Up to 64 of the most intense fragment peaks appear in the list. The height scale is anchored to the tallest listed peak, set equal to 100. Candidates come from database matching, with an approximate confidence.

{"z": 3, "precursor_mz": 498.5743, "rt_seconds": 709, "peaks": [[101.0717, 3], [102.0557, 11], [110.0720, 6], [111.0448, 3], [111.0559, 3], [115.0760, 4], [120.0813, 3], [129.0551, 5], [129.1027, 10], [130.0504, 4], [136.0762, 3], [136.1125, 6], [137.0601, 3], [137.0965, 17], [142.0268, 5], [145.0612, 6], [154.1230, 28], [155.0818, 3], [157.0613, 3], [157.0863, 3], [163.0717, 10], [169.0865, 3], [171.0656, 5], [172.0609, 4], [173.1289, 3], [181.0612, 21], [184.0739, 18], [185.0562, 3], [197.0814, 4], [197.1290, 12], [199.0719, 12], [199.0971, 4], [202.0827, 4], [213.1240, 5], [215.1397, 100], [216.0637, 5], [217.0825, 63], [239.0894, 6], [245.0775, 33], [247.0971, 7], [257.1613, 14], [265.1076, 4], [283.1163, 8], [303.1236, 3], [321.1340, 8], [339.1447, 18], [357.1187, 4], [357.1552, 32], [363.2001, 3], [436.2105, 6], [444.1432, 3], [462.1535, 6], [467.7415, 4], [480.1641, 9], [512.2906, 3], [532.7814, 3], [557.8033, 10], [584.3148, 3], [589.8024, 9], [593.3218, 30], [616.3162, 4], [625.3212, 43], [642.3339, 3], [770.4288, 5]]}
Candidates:
#1 DEANQRATKM(+15.99)LGSG [90%]
Modified residues: oxidation on M10
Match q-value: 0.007
Organism: Mus musculus
Measured neutral mass: 1492.701 Da
Residues the ladder does not order: D1-E2, Q5-G12, S13-G14
Assignments: 163.07: y2+, 532.78: y10++, 589.80: y11++, 625.32: y12++, 245.08: b2+, 145.06: y2-H2O+, 202.08: y3-H2O+, 557.80: y11-CH4SO++, 593.32: y12-CH4SO++, 616.32: y12-H2O++, 217.08: a2+, 101.07: immonium Q, 102.06: immonium E

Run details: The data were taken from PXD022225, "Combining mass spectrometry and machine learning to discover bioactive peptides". Sample from Mus musculus. The sample: material: brain; strain: C57BL/KS; genotype: Lepr db/+; health: lean control; time: age 15 weeks. Take into account that no protease digestion was applied to these peptides. Frag. method: HCD.